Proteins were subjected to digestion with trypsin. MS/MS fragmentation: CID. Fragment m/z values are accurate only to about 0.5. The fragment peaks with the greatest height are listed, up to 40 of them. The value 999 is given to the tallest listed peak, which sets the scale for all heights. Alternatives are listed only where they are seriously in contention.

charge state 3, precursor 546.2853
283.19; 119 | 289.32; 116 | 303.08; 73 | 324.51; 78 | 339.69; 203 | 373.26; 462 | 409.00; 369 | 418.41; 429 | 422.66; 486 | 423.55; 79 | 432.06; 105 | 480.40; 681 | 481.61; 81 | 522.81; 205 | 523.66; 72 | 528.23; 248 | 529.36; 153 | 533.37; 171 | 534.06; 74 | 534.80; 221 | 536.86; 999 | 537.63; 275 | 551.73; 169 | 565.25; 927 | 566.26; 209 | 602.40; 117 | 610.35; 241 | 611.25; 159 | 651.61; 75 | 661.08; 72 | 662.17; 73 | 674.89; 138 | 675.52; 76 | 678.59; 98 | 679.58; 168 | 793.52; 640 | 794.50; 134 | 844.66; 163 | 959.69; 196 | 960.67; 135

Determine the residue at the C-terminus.
Arginine, R.

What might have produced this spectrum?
{"QTHLAPPVDIFENR": "very high, 99%"}

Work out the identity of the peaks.
y2 = 289.32, b7++ = 373.26, y3 = 418.41, b8++ = 422.66, b4 or b9++ = 480.40, b5-H2O = 533.37, b10++ = 536.86, y4 = 565.25, y4 iso1 = 566.26, b11++ = 610.35, b12++ = 674.89, y5 = 678.59, y6 = 793.52, y6 iso1 = 794.50, b8 = 844.66, b9 = 959.69, b9 iso1 = 960.67

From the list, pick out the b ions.
b7, b8, b9, b10, b11 and b12.

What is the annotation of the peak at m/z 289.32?
The peak at m/z 289.32 is the ion y2, which here means the last 2 residues (NR), charge 1+.